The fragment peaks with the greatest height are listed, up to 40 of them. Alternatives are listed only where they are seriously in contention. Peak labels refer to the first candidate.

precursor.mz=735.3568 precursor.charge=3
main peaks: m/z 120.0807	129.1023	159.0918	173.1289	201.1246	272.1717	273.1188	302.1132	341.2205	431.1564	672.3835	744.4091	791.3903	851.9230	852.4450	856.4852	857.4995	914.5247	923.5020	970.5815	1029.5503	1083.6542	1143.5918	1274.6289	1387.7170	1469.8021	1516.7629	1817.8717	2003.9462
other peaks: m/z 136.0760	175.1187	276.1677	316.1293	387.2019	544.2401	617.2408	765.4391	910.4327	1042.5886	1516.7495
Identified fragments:
* 175.1187 = y1
* 276.1677 = y2
* 672.3835 = y5
* 914.5247 = y7
* 1029.5503 = y8
* 1143.5918 = y9
* 1274.6289 = y10
* 1387.7170 = y11
* 1516.7629 = y12
* 851.9230 = y13^2
* 1817.8717 = y14
* 2003.9462 = y15
* 201.1246 = b2
* 387.2019 = b3
* 173.1289 = a2
* 302.1132 = internal WD
* 316.1293 = internal WE
* 431.1564 = internal DWE
* 544.2401 = internal DWEL
* 617.2408 = internal WDWE
* 159.0918 = imm(W)
Candidates, best first:
1. TVWDWELMNDNKPIWTR - secure, 99%
Formula: C101H146N26O28S
Monoisotopic mass: 2203.0521 Da
Bond coverage: 12 of 16
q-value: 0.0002
Residues whose order the peaks leave open: T1-V2, N11-K12, P13-W15

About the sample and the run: Organisms in this study: Spodoptera frugiperda and Trichoplusia ni. Sample conditions: strain: High Five; material: cells; extract: tryptic peptides, high pH reversed-phase prefractionated; method: MaxQuant Andromeda peak list, HCD FTMS. The digestion used trypsin. Fragment m/z values are singly charged equivalents where a charge could be assigned, and as recorded otherwise.